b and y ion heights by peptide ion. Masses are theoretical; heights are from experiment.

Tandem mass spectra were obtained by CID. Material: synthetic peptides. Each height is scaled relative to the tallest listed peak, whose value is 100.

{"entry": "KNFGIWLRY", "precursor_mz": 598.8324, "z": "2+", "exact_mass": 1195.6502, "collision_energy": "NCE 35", "peakList": [[182.081, 1, "y_1"], [224.121, 1, "b_4(2+)"], [243.145, 7, "b_2"], [319.176, 5, "y_4(2+)"], [338.182, 11, "y_2"], [375.719, 1, "y_5(2+)"], [390.214, 5, "b_3"], [404.229, 1, "y_6(2+)"], [430.245, 4, "b_7(2+)"], [447.235, 1, "b_4"], [451.266, 15, "y_3"], [508.295, 21, "b_8(2+)"], [534.785, 1, "y_8(2+)"], [560.319, 16, "b_5"], [637.346, 63, "y_4"], [746.398, 4, "b_6"], [750.430, 13, "y_5"], [807.451, 54, "y_6"], [859.482, 6, "b_7"], [954.520, 58, "y_7"], [1015.584, 1, "b_8"], [1068.562, 100, "y_8"]]}

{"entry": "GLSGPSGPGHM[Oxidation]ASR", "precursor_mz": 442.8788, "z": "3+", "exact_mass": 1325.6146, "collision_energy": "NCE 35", "peakList": [[131.579, 1, "y_2(2+)"], [167.098, 1, "y_3(2+)"], [171.113, 12, "b_2"], [175.119, 1, "y_1"], [258.145, 6, "b_3"], [262.151, 1, "y_2"], [309.145, 1, "y_5(2+)"], [315.166, 6, "b_4"], [333.188, 1, "y_3"], [386.182, 27, "y_7(2+)"], [412.219, 1, "b_5"], [414.693, 7, "y_8(2+)"], [424.206, 5, "b_10(2+)"], [458.209, 8, "y_9(2+)"], [480.223, 2, "y_4"], [497.724, 2, "b_11(2+)"], [499.251, 1, "b_6"], [506.735, 60, "y_10(2+)"], [533.243, 6, "b_12(2+)"], [535.246, 49, "y_11(2+)"], [556.273, 1, "b_7"], [576.759, 1, "b_13(2+)"], [578.762, 100, "y_12(2+)"], [617.282, 1, "y_5"], [635.304, 1, "y_13(2+)"], [653.325, 1, "b_8"], [674.304, 1, "y_6"], [710.347, 1, "b_9"], [771.357, 1, "y_7"], [828.378, 1, "y_8"], [847.406, 1, "b_10"], [915.410, 1, "y_9"], [1069.484, 1, "y_11"]]}

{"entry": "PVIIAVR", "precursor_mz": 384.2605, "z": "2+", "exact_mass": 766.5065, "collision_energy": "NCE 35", "peakList": [[175.119, 1, "y_1"], [197.128, 35, "b_2"], [274.187, 3, "y_2"], [286.200, 1, "y_5(2+)"], [310.213, 15, "b_3"], [335.734, 1, "y_6(2+)"], [345.224, 11, "y_3"], [423.297, 4, "b_4"], [458.309, 29, "y_4"], [494.334, 2, "b_5"], [571.393, 100, "y_5"], [593.402, 1, "b_6"], [670.461, 6, "y_6"]]}

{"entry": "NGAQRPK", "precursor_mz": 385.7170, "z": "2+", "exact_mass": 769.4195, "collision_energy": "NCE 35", "peakList": [[147.113, 6, "y_1"], [172.072, 26, "b_2"], [243.109, 35, "b_3"], [244.166, 26, "y_2"], [264.138, 4, "b_5(2+)"], [264.666, 4, "y_4(2+)"], [300.185, 27, "y_5(2+)"], [312.664, 3, "b_6(2+)"], [328.696, 88, "y_6(2+)"], [371.167, 4, "b_4"], [400.267, 25, "y_3"], [527.268, 25, "b_5"], [528.325, 100, "y_4"], [599.362, 28, "y_5"], [624.321, 10, "b_6"], [656.384, 14, "y_6"]]}

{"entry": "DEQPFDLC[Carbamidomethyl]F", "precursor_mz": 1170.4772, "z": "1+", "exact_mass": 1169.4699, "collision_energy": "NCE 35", "peakList": [[326.117, 1, "y_2"], [373.135, 3, "b_3"], [439.201, 1, "y_3"], [470.188, 2, "b_4"], [554.228, 2, "y_4"], [617.257, 5, "b_5"], [701.296, 1, "y_5"], [732.284, 8, "b_6"], [798.349, 100, "y_6"], [845.368, 78, "b_7"], [926.408, 14, "y_7"], [1005.398, 73, "b_8"], [1055.450, 1, "y_8"]]}

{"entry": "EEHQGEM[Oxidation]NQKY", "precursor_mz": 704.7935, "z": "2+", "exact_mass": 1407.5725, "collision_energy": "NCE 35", "peakList": [[310.176, 9, "y_2"], [438.235, 12, "y_3"], [486.180, 22, "b_8(2+)"], [524.210, 41, "b_4"], [550.209, 35, "b_9(2+)"], [552.278, 13, "y_4"], [575.751, 100, "y_9(2+)"], [581.231, 11, "b_5"], [640.272, 59, "y_10(2+)"], [710.274, 11, "b_6"], [828.356, 18, "y_6"], [885.377, 49, "y_7"], [1013.436, 32, "y_8"], [1150.495, 15, "y_9"]]}

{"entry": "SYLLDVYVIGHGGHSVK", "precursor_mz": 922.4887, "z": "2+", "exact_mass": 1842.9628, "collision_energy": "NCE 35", "peakList": [[333.213, 2, "y_3"], [364.187, 5, "b_3"], [446.243, 5, "y_9(2+)"], [470.272, 15, "y_4"], [477.271, 6, "b_4"], [495.778, 4, "y_10(2+)"], [527.294, 5, "y_5"], [577.309, 5, "y_11(2+)"], [584.315, 44, "y_6"], [592.298, 15, "b_5"], [626.844, 32, "y_12(2+)"], [630.835, 6, "b_11(2+)"], [659.346, 4, "b_12(2+)"], [684.357, 19, "y_13(2+)"], [691.366, 18, "b_6"], [721.374, 33, "y_7"], [756.386, 20, "b_14(2+)"], [778.395, 94, "y_8"], [797.441, 27, "y_15(2+)"], [849.436, 15, "b_16(2+)"], [854.429, 27, "b_7"], [891.480, 100, "y_9"], [953.498, 33, "b_8"], [990.548, 54, "y_10"], [1066.582, 16, "b_9"], [1123.603, 7, "b_10"], [1153.611, 83, "y_11"], [1252.680, 40, "y_12"], [1260.662, 46, "b_11"], [1317.684, 6, "b_12"], [1367.707, 31, "y_13"], [1374.705, 12, "b_13"], [1480.791, 11, "y_14"], [1511.764, 27, "b_14"], [1593.875, 3, "y_15"]]}

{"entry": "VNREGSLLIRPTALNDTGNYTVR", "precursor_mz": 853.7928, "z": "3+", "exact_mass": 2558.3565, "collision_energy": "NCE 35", "peakList": [[274.187, 1, "y_2"], [322.162, 1, "b_6(2+)"], [355.185, 1, "y_6(2+)"], [370.220, 3, "b_3"], [375.235, 1, "y_3"], [435.246, 1, "b_8(2+)"], [463.222, 1, "y_8(2+)"], [499.262, 2, "b_4"], [520.244, 1, "y_9(2+)"], [538.298, 2, "y_4"], [556.284, 3, "b_5"], [569.838, 16, "b_10(2+)"], [612.304, 2, "y_11(2+)"], [618.365, 1, "b_11(2+)"], [643.316, 1, "b_6"], [652.341, 1, "y_5"], [662.828, 1, "y_12(2+)"], [668.888, 3, "b_12(2+)"], [704.407, 3, "b_13(2+)"], [709.363, 4, "y_6"], [711.355, 3, "y_13(2+)"], [756.400, 5, "b_7"], [760.949, 7, "b_14(2+)"], [789.405, 6, "y_14(2+)"], [810.410, 68, "y_7"], [817.970, 6, "b_15(2+)"], [845.947, 5, "y_15(2+)"], [869.484, 8, "b_8"], [875.484, 100, "b_16(2+)"], [902.489, 7, "y_16(2+)"], [925.437, 4, "y_8"], [926.008, 6, "b_17(2+)"], [954.518, 7, "b_18(2+)"], [959.031, 5, "y_17(2+)"], [982.568, 6, "b_9"], [1002.547, 6, "y_18(2+)"], [1011.540, 13, "b_19(2+)"], [1031.058, 17, "y_19(2+)"], [1039.480, 7, "y_9"], [1093.072, 7, "b_20(2+)"], [1095.579, 24, "y_20(2+)"], [1138.669, 1, "b_10"], [1143.595, 8, "b_21(2+)"], [1152.564, 6, "y_10"], [1193.130, 11, "b_22(2+)"], [1223.601, 4, "y_11"], [1230.651, 1, "y_22(2+)"], [1235.722, 1, "b_11"], [1324.649, 1, "y_12"], [1336.770, 1, "b_12"], [1407.807, 1, "b_13"], [1421.702, 14, "y_13"], [1520.891, 1, "b_14"], [1634.934, 1, "b_15"], [1690.887, 1, "y_15"], [1749.961, 1, "b_16"], [1851.008, 1, "b_17"]]}

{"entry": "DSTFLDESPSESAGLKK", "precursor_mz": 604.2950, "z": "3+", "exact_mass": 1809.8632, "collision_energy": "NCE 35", "peakList": [[203.066, 4, "b_2"], [223.160, 1, "y_4(2+)"], [275.208, 1, "y_2"], [302.195, 1, "y_6(2+)"], [304.114, 2, "b_3"], [388.292, 1, "y_3"], [410.232, 1, "y_8(2+)"], [451.182, 6, "b_4"], [458.759, 3, "y_9(2+)"], [502.275, 11, "y_10(2+)"], [516.350, 1, "y_5"], [564.266, 7, "b_5"], [566.796, 16, "y_11(2+)"], [624.309, 42, "y_12(2+)"], [679.293, 1, "b_6"], [680.851, 100, "y_13(2+)"], [732.425, 1, "y_7"], [754.386, 83, "y_14(2+)"], [804.909, 65, "y_15(2+)"], [808.336, 2, "b_7"], [895.368, 1, "b_8"], [916.510, 1, "y_9"], [1079.453, 1, "b_10"], [1423.586, 1, "b_14"]]}

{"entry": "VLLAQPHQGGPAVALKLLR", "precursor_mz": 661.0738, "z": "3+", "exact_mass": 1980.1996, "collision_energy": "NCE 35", "peakList": [[201.147, 4, "y_3(2+)"], [213.160, 4, "b_2"], [265.195, 1, "y_4(2+)"], [288.203, 2, "y_2"], [321.737, 1, "y_5(2+)"], [326.244, 7, "b_3"], [357.255, 3, "y_6(2+)"], [397.281, 5, "b_4"], [401.287, 4, "y_3"], [442.308, 4, "y_8(2+)"], [444.259, 3, "b_8(2+)"], [490.834, 4, "y_9(2+)"], [501.280, 10, "b_10(2+)"], [519.345, 6, "y_10(2+)"], [525.340, 12, "b_5"], [529.382, 10, "y_4"], [547.856, 23, "y_11(2+)"], [585.325, 14, "b_12(2+)"], [611.885, 11, "y_12(2+)"], [622.392, 10, "b_6"], [634.859, 24, "b_13(2+)"], [642.466, 99, "y_5"], [670.378, 2, "b_14(2+)"], [680.415, 13, "y_13(2+)"], [713.503, 8, "y_6"], [726.920, 8, "b_15(2+)"], [728.941, 100, "y_14(2+)"], [790.967, 7, "b_16(2+)"], [812.572, 9, "y_7"], [828.489, 29, "y_16(2+)"], [883.609, 13, "y_8"], [885.031, 66, "y_17(2+)"], [887.510, 3, "b_8"], [904.051, 8, "b_18(2+)"], [941.573, 16, "y_18(2+)"], [944.531, 2, "b_9"], [980.661, 2, "y_9"], [1001.553, 2, "b_10"], [1037.683, 1, "y_10"], [1094.704, 2, "y_11"], [1098.605, 1, "b_11"], [1169.643, 1, "b_12"], [1222.763, 2, "y_12"], [1268.711, 1, "b_13"], [1339.748, 1, "b_14"], [1359.822, 1, "y_13"], [1456.875, 1, "y_14"], [1580.927, 1, "b_16"]]}

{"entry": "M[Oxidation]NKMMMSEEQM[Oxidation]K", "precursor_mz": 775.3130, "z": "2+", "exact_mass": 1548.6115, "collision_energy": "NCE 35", "peakList": [[262.086, 5, "b_2"], [294.148, 2, "y_2"], [384.166, 2, "y_6(2+)"], [390.181, 6, "b_3"], [392.155, 1, "b_6(2+)"], [422.207, 4, "y_3"], [500.192, 3, "b_8(2+)"], [515.206, 2, "y_8(2+)"], [521.221, 15, "b_4"], [551.249, 11, "y_4"], [564.713, 1, "b_9(2+)"], [580.726, 1, "y_9(2+)"], [628.743, 5, "b_10(2+)"], [644.774, 16, "y_10(2+)"], [652.262, 13, "b_5"], [680.292, 14, "y_5"], [701.795, 5, "y_11(2+)"], [702.260, 14, "b_11(2+)"], [767.324, 100, "y_6"], [783.302, 4, "b_6"], [870.334, 7, "b_7"], [898.365, 24, "y_7"], [999.377, 15, "b_8"], [1029.405, 27, "y_8"], [1128.419, 10, "b_9"], [1160.445, 28, "y_9"], [1256.478, 7, "b_10"], [1288.540, 2, "y_10"], [1402.583, 3, "y_11"], [1403.513, 3, "b_11"]]}